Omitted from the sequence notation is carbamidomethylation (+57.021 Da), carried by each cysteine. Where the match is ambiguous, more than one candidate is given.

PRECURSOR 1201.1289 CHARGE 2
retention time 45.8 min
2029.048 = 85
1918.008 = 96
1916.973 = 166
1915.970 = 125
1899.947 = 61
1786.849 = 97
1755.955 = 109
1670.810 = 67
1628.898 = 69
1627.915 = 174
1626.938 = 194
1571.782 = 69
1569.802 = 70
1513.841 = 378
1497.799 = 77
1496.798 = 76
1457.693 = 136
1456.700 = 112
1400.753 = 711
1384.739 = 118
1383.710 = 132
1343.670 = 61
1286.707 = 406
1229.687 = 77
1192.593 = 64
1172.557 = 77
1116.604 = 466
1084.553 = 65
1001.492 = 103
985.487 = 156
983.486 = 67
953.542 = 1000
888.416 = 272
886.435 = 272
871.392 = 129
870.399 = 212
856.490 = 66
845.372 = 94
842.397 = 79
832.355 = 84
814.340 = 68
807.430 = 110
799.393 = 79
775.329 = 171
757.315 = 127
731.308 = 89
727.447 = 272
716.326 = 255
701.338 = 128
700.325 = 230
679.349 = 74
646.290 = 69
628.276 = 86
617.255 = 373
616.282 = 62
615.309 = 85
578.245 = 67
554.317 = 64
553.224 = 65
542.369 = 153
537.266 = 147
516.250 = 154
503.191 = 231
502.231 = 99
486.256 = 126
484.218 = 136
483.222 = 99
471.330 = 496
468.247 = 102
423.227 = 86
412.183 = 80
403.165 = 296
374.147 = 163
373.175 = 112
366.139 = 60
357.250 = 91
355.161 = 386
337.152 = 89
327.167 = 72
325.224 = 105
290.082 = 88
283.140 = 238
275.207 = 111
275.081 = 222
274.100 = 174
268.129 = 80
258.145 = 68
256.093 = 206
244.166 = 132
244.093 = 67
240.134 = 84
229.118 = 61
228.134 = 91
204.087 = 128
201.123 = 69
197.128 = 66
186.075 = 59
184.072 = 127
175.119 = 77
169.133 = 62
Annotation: 169.13 [PV-CO internal], 197.13 [PV internal], 201.12 [TV internal], 228.13 [IN internal], 240.13 [GTV-H2O internal], 256.09 [b3-H2O], 258.15 [GTV internal], 274.10 [b3], 275.21 [y2], 290.08 [CE internal], 325.22 [PVK internal], 355.16 [b4-H2O], 357.25 [y3-NH3], 373.18 [b4], 403.17 [LCE internal], 412.18 [PEGQ internal], 468.25 [b5-H2O], 471.33 [y4], 483.22 [PEGQA internal], 486.26 [b5], 502.23 [VLCE internal], 516.25 [LCEL internal], 542.37 [y5], 628.28 [b6-H2O], 646.29 [b6], 727.45 [y7], 757.32 [b7-H2O], 775.33 [b7], 856.49 [y8], 870.40 [b8-H2O], 888.42 [b8], 953.54 [y9], 983.49 [b9-H2O], 1001.49 [b9], 1116.60 [y10], 1172.56 [b11], 1192.59 [parent-NH3^2+], 1229.69 [y11], 1286.71 [y12], 1383.71 [y13-NH3], 1400.75 [y13], 1496.80 [y14-NH3], 1497.80 [y14-NH3 isotope], 1513.84 [y14], 1626.94 [y15], 1755.96 [y16], 1915.97 [y17], 1916.97 [y17 isotope], 2029.05 [y18]
ID: DGTVLCELINGLYPEGQAPVKK (prob. 99%)
Mods: only the fixed ones
Molecular formula: C106H173N27O34S
Monoisotopic mass: 2400.2359 Da
Backbone bonds with an ion: 16 of 21
Neutral mass: 2400.243 Da
Order not shown by the fragments: D1-T3, G16-Q17, P19-V20

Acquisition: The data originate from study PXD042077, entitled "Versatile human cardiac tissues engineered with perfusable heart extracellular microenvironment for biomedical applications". The sample material stems from Sus scrofa domesticus. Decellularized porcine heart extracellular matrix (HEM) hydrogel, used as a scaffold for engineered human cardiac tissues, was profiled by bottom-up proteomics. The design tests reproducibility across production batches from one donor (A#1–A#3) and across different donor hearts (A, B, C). Recorded for this sample: material: decellularized heart extracellular matrix hydrogel. Digestion of the proteins employed trypsin. Instrument: Q Exactive HF, HCD.